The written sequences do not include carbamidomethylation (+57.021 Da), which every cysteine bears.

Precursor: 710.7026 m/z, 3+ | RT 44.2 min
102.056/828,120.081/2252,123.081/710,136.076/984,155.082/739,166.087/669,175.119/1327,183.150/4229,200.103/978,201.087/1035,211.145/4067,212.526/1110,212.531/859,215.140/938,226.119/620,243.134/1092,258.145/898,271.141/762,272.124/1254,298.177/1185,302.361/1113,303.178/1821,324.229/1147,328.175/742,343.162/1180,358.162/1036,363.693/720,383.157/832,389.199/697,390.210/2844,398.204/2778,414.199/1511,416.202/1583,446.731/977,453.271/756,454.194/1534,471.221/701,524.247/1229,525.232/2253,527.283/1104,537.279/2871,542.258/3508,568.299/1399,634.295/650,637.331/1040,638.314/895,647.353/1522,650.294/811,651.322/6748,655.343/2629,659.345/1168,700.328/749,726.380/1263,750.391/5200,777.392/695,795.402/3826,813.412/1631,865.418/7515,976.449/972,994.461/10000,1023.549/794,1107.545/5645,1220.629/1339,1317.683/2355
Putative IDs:
  QAAEAAIASPLLEDVNFSGAR	99%
Modified residues: none; Formula: C92H148N26O32; Error: +5.0 ppm; Intensity explained: 82%; Bond coverage: 17 of 20; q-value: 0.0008; Protein: Cell division protein FtsZ (ftsZ, A0A2S6EV62); Position in protein: 241-261; Observed mass: 2129.086 Da
Interpreted peaks: 994.461 is y(9); 865.418 is y(8); 651.322 is y(6); 1107.545 is y(10); 750.391 is y(7); 183.150 is int. PL-CO; 211.145 is int. PL; 795.402 is b(9)-H2O; 542.258 is b(6); 537.279 is y(5); 390.210 is y(4); 655.343 is b(7); 1317.683 is y(12); 525.232 is b(6)-NH3; 120.081 is imm. F; 303.178 is y(3); 813.412 is b(9); 454.194 is b(5)-NH3; 568.299 is int. PLLED; 1220.629 is y(11); 175.119 is y(1); 726.380 is b(8); 272.124 is int. AAE; 524.247 is b(6)-H2O; 298.177 is int. SPL; 343.162 is int. AAEA; 659.345 is y(12)++; 324.229 is int. PLL; 243.134 is int. LE; 637.331 is b(7)-H2O; 358.162 is int. LED; 201.087 is int. AE; 200.103 is b(2); 976.449 is y(9)-H2O; 215.140 is int. LE-CO; 638.314 is b(7)-NH3; 383.157 is b(4)-NH3; 102.056 is imm. E; 1023.549 is b(11); 271.141 is b(3); 453.271 is int. PLLE; 471.221 is b(5); 634.295 is y(6)-NH3

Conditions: Material from Legionella pneumophila was analysed. Digest: trypsin. Recorded with HCD fragmentation (instrument: Q Exactive).